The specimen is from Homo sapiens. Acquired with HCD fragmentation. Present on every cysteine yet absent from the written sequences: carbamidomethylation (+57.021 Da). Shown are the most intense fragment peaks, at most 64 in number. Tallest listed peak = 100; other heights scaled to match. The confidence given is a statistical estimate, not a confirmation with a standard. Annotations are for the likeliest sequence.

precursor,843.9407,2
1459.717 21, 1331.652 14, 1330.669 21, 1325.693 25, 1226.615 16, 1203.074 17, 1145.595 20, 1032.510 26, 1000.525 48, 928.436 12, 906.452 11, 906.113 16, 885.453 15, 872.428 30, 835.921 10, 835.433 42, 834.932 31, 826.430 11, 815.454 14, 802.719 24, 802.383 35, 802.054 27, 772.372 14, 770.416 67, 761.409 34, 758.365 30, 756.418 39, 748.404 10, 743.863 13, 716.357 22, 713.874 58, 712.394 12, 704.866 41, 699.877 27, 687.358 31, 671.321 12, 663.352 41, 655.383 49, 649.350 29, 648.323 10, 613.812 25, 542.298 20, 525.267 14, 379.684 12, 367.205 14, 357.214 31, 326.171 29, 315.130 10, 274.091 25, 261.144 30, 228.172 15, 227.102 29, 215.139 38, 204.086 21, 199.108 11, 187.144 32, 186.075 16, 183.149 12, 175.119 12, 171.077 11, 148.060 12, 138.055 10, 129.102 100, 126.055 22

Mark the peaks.
148.060 [y1+]; 261.144 [y2+]; 687.358 [y6+]; 815.454 [y7+]; 1032.510 [y9+]; 1145.595 [y10+]; 1330.669 [y12+]; 1459.717 [y13+]; 228.172 [b2+]; 357.214 [b3+]; 542.298 [b5+]; 655.383 [b6+]; 712.394 [b7+]; 872.428 [b8+]; 1000.525 [b9+]; 1226.615 [b11+]; 613.812 [b11++]; 1325.693 [b12+]; 663.352 [b12++]; 713.874 [b13++]; 770.416 [b14++]; 525.267 [b5-NH3+]; 704.866 [b13-H2O++]; 761.409 [b14-H2O++]; 834.932 [precursor-H2O++]; 835.433 [precursor-NH3++]; 187.144 [int(TI-CO)]; 199.108 [int(PE-CO)]; 215.139 [int(TI)]; 227.102 [int(PE)]; 315.130 [int(EGQ)]; 326.171 [int(PEV)]

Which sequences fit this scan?
KVEGQLGCKPEVTIE (99%)

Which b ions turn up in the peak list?
b2, b3, b5, b6, b7, b8, b9, b11, b12, b13 and b14.

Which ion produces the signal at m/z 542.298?
m/z 542.298 = b5+; the first 5 residues (KVEGQ), charge 1+.

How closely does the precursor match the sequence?
Calculated m/z 843.9402 implies an error of +0.6 ppm.